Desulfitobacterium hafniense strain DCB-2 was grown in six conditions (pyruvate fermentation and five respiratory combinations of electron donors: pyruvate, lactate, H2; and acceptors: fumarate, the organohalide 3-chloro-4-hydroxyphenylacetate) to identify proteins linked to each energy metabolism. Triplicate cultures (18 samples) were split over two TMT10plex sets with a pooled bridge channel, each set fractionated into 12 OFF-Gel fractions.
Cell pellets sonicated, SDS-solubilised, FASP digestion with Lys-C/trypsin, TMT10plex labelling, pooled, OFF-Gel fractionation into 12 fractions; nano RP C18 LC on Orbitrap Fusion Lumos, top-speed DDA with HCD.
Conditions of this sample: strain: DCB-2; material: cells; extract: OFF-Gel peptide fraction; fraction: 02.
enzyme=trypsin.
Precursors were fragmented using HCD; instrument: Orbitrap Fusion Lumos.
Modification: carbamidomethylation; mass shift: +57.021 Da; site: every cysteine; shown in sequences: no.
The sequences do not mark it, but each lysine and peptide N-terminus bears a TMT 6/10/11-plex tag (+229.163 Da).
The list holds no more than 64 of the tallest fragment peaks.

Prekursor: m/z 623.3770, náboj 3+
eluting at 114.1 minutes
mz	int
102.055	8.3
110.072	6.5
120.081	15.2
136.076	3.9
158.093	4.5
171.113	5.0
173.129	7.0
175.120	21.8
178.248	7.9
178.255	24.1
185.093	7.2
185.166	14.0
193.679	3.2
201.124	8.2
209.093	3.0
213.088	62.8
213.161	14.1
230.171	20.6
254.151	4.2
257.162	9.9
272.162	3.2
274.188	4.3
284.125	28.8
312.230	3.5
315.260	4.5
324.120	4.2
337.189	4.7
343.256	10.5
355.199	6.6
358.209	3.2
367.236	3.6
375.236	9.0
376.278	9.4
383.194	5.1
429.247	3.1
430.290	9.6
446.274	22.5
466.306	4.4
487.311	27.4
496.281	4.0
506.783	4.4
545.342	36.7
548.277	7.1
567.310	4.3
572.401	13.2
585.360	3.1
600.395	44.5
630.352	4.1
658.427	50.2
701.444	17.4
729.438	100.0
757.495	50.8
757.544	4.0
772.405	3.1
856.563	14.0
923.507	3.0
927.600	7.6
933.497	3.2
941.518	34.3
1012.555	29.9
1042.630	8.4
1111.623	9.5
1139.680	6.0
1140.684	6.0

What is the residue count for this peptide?
16 residues.

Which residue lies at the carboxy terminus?
R = arginine.

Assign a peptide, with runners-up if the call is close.
LSGLEPDAVVIVATVR
How sure: secure

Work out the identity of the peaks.
- 102.055: Imm-E
- 158.093: y1-17
- 171.113: internal-GL
- 173.129: internal-TV-28
- 175.120: y1
- 185.093: internal-PD-28
- 185.166: internal-VI-28
- 201.124: internal-TV
- 213.088: internal-PD
- 213.161: internal-VI
- 230.171: cleaved tag
- 254.151: internal-VAT-18
- 257.162: y2-17
- 272.162: internal-VAT
- 274.188: y2
- 284.125: internal-PDA
- 312.230: internal-VVI
- 315.260: a1
- 343.256: b1
- 358.209: y3-17
- 375.236: y3
- 383.194: internal-PDAV
- 429.247: y4-17
- 430.290: b2
- 446.274: y4
- 487.311: b3
- 545.342: y5
- 572.401: a4
- 600.395: b4
- 658.427: y6
- 701.444: a5
- 729.438: b5
- 757.495: y7
- 856.563: y8
- 923.507: b7-18
- 927.600: y9
- 941.518: b7
- 1012.555: b8
- 1042.630: y10
- 1111.623: b9
- 1139.680: y11
- 1140.684: y11+i

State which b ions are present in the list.
b1, b2, b3, b4, b5, b7, b8 and b9.

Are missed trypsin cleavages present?
None.

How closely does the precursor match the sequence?
Using the theoretical m/z of 623.3733, one obtains an error of +5.9 ppm.

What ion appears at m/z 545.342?
The peak at m/z 545.342 comes from y5, that is, the last 5 residues (VATVR), charge 1+.